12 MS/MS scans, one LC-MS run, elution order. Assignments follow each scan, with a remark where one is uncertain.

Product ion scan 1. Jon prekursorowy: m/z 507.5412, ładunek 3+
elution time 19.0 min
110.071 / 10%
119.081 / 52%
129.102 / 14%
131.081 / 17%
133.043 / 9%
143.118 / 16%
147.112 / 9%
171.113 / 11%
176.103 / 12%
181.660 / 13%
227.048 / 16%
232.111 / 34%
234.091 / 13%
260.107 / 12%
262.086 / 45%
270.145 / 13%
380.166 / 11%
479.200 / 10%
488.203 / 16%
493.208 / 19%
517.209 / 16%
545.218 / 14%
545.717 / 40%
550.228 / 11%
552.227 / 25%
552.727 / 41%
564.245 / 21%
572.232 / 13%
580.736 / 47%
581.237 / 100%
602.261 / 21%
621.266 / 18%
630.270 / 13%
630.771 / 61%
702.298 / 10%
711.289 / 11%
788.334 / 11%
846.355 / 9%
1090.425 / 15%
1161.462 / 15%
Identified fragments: H immonium (110.071), y1-H2O+ (129.102), C(cam) immonium (133.043), y1+ (147.112), a2+ (234.091), b2+ (262.086), y4+ (493.208), y9++ (545.218), y5+ (564.245), y10++ (580.736), y11-H2O++ (621.266), y11++ (630.270), y7+ (788.334)
Best hit: TC(cam)VADE(cam)SHAGC(cam)EK, probability 0.30; TC(cam)VAD(cam)ESHAGC(cam)EK, probability 0.25; TC(cam)VADESHAGC(cam)E(cam)K, probability 0.10

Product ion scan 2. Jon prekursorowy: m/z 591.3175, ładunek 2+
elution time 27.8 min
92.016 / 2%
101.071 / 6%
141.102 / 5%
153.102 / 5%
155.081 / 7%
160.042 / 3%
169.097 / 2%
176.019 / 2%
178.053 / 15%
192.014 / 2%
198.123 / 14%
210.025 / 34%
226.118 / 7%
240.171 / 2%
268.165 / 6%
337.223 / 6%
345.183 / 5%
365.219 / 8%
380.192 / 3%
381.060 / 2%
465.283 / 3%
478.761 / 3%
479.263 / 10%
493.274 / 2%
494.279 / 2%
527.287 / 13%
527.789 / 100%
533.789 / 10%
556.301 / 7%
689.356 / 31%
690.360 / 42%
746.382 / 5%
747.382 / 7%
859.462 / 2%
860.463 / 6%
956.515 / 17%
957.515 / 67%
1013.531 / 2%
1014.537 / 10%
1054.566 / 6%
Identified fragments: a1+ (101.071), a2+ (198.123), b2+ (226.118), internal PGI (268.165), y6++ (345.183), internal PPGI (365.219), b4+ (380.192), a5+ (465.283), y9++ (478.761), b5+ (493.274), y10++ (527.287), y6+ (689.356), y8+ (859.462), y9+ (956.515)
Best hit: (cam)-APPGILSDAQR, probability 0.85
Chemical formula: C50H84N16O17

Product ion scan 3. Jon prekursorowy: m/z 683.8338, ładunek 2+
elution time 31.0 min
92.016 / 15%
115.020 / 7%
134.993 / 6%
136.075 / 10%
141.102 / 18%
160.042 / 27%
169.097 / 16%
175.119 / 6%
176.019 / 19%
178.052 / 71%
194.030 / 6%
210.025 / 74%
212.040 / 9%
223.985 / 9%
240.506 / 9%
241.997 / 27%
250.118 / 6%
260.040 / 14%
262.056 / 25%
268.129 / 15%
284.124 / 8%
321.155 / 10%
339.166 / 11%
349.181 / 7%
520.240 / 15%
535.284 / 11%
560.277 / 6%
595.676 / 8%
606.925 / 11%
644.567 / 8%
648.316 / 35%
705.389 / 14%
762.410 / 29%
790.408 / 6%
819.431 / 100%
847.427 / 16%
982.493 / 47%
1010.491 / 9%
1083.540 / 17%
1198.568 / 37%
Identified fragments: Y immonium (136.075), a2+ (141.102), b2+ (169.097), y1+ (175.119), b3+ (284.124), y3+ (349.181), y5+ (535.284), y13++ (648.316), y7+ (705.389), y8+ (762.410), y9+ (819.431), y10+ (982.493), y11+ (1083.540), y12+ (1198.568)
Best hit: APS(fo)TYGGGLSVSSR, probability 0.90
Chemical formula: C57H91N17O22
Organism: Homo sapiens

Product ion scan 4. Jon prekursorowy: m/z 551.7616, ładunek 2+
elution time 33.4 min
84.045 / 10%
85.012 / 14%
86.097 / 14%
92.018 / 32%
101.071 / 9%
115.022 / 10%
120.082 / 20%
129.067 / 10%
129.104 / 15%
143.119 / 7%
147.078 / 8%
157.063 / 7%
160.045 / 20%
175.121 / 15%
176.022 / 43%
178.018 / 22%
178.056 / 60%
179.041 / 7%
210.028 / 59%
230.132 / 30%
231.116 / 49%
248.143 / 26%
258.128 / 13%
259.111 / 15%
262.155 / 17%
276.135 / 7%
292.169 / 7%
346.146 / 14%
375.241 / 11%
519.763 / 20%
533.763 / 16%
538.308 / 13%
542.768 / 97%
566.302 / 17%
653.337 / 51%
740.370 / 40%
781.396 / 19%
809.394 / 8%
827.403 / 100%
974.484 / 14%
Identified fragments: Q-NH3 immonium (84.045), L/I immonium (86.097), a1+ (101.071), F immonium (120.082), y1+ (175.121), a2+ (248.143), b2-H2O+ (258.128), b2-NH3+ (259.111), y2+ (262.155), b2+ (276.135), b3-NH3+ (346.146), y3+ (375.241), y4+ (538.308), p-H2O++ (542.768), y5+ (653.337), y6+ (740.370), y7-H2O+ (809.394), y7+ (827.403), y8+ (974.484)
Best hit: QFSSS(fo)YLSR, probability 0.85
Chemical formula: C48H71N13O17
Organism: Homo sapiens

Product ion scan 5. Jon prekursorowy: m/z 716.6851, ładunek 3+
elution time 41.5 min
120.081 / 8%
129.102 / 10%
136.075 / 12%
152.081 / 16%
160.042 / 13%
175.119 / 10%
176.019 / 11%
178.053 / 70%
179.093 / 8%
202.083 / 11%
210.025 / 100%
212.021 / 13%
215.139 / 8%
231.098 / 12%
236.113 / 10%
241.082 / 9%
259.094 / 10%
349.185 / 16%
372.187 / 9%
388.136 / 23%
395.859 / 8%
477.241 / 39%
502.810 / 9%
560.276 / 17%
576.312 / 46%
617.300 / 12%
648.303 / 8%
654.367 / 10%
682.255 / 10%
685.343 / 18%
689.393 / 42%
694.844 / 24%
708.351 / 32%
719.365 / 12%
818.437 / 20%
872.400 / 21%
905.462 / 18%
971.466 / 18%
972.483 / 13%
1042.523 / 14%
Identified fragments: y1+ (175.119), internal SN (202.083), a2+ (231.098), b2-H2O+ (241.082), b2+ (259.094), y3+ (349.185), b6++ (372.187), b3+ (388.136), y4+ (477.241), y5+ (576.312), y6+ (689.393), y13-NH3++ (694.844), y7+ (818.437), b7+ (872.400), y8+ (905.462), b8+ (971.466), b9+ (1042.523)
Best hit: (fo)-TEELNKEVASNSELVQSSR, probability 0.85; T(fo)EELNKEVASNSELVQSSR, probability 0.05
Chemical formula: C87H146N26O37
Organism: Homo sapiens

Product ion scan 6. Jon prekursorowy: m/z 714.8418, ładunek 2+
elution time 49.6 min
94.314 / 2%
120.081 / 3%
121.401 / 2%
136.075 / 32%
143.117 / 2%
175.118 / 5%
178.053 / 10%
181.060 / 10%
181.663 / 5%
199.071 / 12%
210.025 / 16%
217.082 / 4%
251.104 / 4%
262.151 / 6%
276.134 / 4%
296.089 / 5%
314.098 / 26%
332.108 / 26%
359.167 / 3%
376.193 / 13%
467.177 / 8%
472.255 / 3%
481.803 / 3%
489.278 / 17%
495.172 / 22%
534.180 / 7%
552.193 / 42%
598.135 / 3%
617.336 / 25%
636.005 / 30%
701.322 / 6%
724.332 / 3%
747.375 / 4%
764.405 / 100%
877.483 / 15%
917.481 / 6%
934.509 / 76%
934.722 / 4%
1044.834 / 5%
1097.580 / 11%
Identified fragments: F immonium (120.081), Y immonium (136.075), y1+ (175.118), b2-H2O+ (199.071), b2+ (217.082), y2+ (262.151), internal FQ (276.134), b3-H2O+ (314.098), b3+ (332.108), y3-NH3+ (359.167), y3+ (376.193), a4+ (467.177), y4-NH3+ (472.255), y4+ (489.278), b4+ (495.172), b5-H2O+ (534.180), b5+ (552.193), y5+ (617.336), y6-NH3+ (747.375), y6+ (764.405), y7+ (877.483), y8-NH3+ (917.481), y8+ (934.509), y9+ (1097.580)
Best hit: (fo)-STDYGIFQINSR, probability 0.90
Chemical formula: C62H93N17O22

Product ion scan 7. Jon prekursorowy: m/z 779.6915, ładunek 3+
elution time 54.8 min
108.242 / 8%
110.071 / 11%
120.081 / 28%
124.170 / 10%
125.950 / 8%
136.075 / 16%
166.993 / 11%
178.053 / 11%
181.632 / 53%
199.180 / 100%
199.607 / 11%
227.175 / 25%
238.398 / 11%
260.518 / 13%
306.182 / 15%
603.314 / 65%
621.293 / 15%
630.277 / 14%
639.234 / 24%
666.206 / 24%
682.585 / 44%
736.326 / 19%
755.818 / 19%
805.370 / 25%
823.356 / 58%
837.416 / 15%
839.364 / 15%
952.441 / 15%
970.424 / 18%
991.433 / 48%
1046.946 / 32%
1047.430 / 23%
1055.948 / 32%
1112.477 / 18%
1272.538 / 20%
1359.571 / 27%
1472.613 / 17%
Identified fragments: H immonium (110.071), F immonium (120.081), a2+ (199.180), b2+ (227.175), y6+ (621.293), y7+ (736.326), y15++ (805.370), y8+ (823.356), y9+ (970.424), y19++ (991.433), y20-H2O++ (1046.946), y20-NH3++ (1047.430), y20++ (1055.948), y21++ (1112.477), y12+ (1272.538), y13+ (1359.571)
Best hit: LLEGEDAHLSSSQFSS(fo)GSQSSR, probability 0.35

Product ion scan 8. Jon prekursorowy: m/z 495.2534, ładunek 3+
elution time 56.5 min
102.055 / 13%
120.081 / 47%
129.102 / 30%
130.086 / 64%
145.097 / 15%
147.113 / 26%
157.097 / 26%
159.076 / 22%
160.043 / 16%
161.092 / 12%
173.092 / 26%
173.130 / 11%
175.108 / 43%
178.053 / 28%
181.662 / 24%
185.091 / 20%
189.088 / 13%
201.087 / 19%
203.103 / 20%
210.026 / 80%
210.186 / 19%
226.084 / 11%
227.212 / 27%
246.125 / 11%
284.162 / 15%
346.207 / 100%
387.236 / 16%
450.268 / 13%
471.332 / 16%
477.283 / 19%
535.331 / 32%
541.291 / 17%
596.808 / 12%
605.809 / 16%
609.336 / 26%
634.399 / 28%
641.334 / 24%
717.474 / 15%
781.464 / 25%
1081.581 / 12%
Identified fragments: E immonium (102.055), F immonium (120.081), y1-H2O+ (129.102), y1-NH3+ (130.086), y1+ (147.113), a2+ (175.108), b2-H2O+ (185.091), b2+ (203.103), y4-CH4SO+ (471.332), y4+ (535.331), y8++ (541.291), y9-H2O++ (596.808), y9++ (605.809), y10-CH4SO++ (609.336), y5+ (634.399), y10++ (641.334), y6+ (781.464), y8+ (1081.581)
Best hit: TTAENE(cam)FVM(ox)LKK, probability 0.70

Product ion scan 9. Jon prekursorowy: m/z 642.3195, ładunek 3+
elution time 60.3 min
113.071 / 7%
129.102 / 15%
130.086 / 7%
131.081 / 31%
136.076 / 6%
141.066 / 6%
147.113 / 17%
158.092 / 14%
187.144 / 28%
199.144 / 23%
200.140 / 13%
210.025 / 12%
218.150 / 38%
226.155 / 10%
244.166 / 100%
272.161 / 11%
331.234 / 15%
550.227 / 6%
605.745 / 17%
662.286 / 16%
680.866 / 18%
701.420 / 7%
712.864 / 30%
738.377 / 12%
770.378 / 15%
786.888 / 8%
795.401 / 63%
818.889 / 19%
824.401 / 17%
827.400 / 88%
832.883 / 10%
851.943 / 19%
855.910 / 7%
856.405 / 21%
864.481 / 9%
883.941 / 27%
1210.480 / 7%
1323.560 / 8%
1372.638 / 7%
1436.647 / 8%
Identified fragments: y1-H2O+ (129.102), y1-NH3+ (130.086), a1+ (131.081), Y immonium (136.076), y1+ (147.113), y2-H2O+ (200.140), y2+ (218.150), a2+ (244.166), b2+ (272.161), y3+ (331.234), y11-CH4SO++ (680.866), y6+ (701.420), y11++ (712.864), y12-CH4SO++ (738.377), y12++ (770.378), y13-CH4SO++ (795.401), y13-NH3++ (818.889), y13++ (827.400), y14-CH4SO++ (851.943), y7+ (864.481), y14++ (883.941)
Best hit: (cam)-TLNDM(ox)RQEYEQLIAK, probability 0.80

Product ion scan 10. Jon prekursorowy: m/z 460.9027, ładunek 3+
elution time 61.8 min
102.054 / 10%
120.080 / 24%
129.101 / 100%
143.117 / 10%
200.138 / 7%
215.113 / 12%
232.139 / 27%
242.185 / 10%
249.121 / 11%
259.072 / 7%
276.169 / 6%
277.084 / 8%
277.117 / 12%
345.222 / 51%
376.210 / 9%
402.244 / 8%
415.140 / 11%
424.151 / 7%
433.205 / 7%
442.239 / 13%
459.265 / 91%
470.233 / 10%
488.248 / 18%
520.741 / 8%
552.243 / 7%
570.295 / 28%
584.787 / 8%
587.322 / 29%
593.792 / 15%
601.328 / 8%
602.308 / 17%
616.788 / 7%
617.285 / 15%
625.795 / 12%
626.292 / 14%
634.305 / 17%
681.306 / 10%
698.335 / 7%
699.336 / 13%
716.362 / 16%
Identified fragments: nothing assigned
Best hit: none found

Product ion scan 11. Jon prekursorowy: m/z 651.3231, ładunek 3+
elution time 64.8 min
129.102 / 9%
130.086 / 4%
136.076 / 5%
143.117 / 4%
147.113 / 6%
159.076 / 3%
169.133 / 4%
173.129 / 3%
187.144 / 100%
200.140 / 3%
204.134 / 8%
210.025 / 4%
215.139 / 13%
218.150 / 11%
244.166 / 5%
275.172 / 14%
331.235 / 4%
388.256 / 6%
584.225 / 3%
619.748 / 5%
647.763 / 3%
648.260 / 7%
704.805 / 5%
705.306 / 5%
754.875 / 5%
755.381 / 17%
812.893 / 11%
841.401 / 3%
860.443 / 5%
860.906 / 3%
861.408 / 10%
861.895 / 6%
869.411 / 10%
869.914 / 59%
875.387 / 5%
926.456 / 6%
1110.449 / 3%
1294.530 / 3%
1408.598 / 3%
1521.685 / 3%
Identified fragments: y1-H2O+ (129.102), y1-NH3+ (130.086), y1+ (147.113), y2-H2O+ (200.140), y2+ (218.150), y15++ (812.893), y16++ (841.401), y17-H2O++ (860.906), y8+ (861.408), y17++ (869.914)
Best hit: GRGGGRPPPVC(cam)SGW(diox)SPPAK, probability 0.35

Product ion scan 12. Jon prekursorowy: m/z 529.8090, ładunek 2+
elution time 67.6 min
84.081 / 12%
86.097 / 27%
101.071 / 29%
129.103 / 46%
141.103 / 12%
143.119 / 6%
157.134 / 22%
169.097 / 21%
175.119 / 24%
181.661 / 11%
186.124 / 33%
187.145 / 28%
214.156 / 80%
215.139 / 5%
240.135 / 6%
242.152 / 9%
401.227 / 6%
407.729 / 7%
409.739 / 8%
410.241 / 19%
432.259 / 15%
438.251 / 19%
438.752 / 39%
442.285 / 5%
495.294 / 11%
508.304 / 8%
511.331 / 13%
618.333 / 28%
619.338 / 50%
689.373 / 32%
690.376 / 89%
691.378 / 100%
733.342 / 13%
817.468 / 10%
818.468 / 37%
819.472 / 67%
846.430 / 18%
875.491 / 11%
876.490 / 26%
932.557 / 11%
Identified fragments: K-NH3 immonium (84.081), L/I immonium (86.097), a1+ (101.071), y1+ (175.119), a2+ (214.156), b2+ (242.152), y4+ (432.259), y5+ (618.333), y6+ (689.373), y7+ (817.468)
Best hit: (cam)-ALKAWSVAR, probability 0.60

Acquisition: This sample is of Mus musculus origin. The sample: material: keratinocytes; genotype: Cre-inducible TurboID-MAP3K1 transgenic. Protein digestion was performed with trypsin. Instrument used: Orbitrap Eclipse. Fragmentation used: HCD.